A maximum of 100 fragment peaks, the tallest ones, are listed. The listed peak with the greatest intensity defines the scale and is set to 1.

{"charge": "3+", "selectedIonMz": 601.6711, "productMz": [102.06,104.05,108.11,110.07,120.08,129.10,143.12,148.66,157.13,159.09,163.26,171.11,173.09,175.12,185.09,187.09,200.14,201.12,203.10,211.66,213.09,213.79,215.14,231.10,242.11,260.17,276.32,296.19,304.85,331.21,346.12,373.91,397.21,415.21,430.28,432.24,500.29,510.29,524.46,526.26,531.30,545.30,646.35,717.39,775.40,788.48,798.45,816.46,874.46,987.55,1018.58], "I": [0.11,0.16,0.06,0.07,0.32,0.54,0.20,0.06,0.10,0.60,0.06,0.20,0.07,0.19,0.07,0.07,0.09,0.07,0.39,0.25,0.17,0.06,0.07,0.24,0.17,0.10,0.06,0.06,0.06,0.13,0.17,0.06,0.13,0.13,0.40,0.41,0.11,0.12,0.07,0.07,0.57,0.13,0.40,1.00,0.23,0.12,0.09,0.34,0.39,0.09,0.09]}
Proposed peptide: FKEGAIEVLVATDVAAR[Methyl] (0.60)
Measured neutral mass: 1801.991 Da
Assignments:
* 102.06 = Imm-E
* 120.08 = Imm-F
* 260.17 = y(2)
* 331.21 = y(3)
* 430.28 = y(4)
* 545.30 = y(5)
* 646.35 = b(6)
* 717.39 = y(7)
* 775.40 = b(7)
* 798.45 = y(8)-H2O
* 816.46 = y(8)
* 874.46 = b(8)
* 987.55 = b(9)

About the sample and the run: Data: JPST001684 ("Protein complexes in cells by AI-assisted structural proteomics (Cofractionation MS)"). This sample is of Bacillus subtilis subsp. subtilis str. 168 origin. Peptides were produced with trypsin as the protease. Instrument for these spectra: Q Exactive.